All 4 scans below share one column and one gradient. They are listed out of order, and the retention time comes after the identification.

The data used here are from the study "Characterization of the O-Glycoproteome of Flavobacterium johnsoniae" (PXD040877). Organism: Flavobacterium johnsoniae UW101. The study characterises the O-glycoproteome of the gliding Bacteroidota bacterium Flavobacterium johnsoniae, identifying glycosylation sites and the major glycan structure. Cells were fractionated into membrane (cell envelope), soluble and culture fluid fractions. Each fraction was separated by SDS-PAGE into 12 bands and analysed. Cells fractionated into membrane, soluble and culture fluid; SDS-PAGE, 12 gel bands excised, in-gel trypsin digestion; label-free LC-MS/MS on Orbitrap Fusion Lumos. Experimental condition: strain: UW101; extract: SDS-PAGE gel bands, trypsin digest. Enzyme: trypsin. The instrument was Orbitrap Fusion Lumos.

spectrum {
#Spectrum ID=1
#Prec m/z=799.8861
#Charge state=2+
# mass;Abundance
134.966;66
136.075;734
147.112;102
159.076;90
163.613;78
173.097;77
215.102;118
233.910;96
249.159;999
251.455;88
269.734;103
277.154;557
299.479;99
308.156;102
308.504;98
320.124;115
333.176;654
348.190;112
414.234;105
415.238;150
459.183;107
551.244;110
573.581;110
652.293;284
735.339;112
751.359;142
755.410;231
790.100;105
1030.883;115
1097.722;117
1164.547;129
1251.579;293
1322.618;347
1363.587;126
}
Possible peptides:
- IYASGENLVTW[Dioxidation]ADK, 90%
Fragment assignments:
imm. Y	136.075
y1	147.112
internal AS	159.076
a2	249.159
b2	277.154
internal TW[Dioxidation]	320.124
y3	333.176
b3	348.190
y4	551.244
y5	652.293
y6	751.359
y10	1164.547
y11	1251.579
y12	1322.618
Retention time: 35.4 min

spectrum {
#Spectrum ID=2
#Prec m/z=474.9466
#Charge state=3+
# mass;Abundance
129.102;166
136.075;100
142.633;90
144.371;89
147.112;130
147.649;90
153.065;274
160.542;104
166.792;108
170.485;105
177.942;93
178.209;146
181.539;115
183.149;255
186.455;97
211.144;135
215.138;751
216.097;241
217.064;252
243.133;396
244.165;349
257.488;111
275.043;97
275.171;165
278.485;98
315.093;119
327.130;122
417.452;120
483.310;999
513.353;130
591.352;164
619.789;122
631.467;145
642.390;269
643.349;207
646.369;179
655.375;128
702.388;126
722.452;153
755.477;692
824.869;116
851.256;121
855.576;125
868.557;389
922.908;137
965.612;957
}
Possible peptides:
- IETNPLLERLPK, 99%
Fragment assignments:
y1-H2O	129.102
y1	147.112
internal PL-CO	183.149
internal PL	211.144
a2	215.138
internal TN	216.097
b2	243.133
y2	244.165
y8^2	483.310
y4	513.353
y5	642.390
y11-H2O^2	646.369
y11^2	655.375
internal PLLERL	722.452
y6	755.477
y7	868.557
y8	965.612
Retention time: 35.6 min

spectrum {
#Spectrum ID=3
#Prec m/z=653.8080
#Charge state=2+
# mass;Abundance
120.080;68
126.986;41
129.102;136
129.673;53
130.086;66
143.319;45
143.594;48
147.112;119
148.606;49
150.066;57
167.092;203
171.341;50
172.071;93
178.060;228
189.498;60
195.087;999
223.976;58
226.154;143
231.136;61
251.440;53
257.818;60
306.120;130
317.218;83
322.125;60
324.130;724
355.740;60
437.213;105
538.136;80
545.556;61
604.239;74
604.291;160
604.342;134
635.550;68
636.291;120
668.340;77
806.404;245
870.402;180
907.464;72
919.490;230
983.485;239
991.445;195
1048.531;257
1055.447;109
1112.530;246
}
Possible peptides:
- GHELSN[Deamidated]GM[Oxidation]FGIK, 95%
Fragment assignments:
imm. F	120.080
y1-H2O	129.102
y1-NH3	130.086
y1	147.112
a2	167.092
b2	195.087
b3-H2O	306.120
y3	317.218
b3	324.130
b4	437.213
y6-CH4SO	604.342
y6	668.340
y8-CH4SO	806.404
y8	870.402
y9-CH4SO	919.490
y9	983.485
y10-CH4SO	1048.531
y10	1112.530
Retention time: 28.3 min

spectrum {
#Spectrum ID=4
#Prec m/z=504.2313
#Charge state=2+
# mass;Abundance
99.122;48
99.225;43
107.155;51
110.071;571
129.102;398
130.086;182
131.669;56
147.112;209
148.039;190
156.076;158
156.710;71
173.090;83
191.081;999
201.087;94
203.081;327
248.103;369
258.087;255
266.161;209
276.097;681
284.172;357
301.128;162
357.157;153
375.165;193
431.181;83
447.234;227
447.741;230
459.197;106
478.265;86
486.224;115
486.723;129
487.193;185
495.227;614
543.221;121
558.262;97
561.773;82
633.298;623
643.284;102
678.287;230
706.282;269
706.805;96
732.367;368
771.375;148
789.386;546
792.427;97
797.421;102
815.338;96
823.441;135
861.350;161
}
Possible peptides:
- W[Dioxidation]GVGEYHK, 90%
Fragment assignments:
imm. H	110.071
y1-H2O	129.102
y1-NH3	130.086
y1	147.112
a1	191.081
a2	248.103
b2-H2O	258.087
y2-H2O	266.161
b2	276.097
y2	284.172
internal YH	301.128
b3-H2O	357.157
b3	375.165
b7^2	431.181
y3	447.234
internal GEYH	487.193
parent-H2O^2	495.227
b5-H2O	543.221
y4-H2O	558.262
y5	633.298
b6-H2O	706.282
y6	732.367
y7-H2O	771.375
y7	789.386
b7	861.350
Retention time: 21.6 min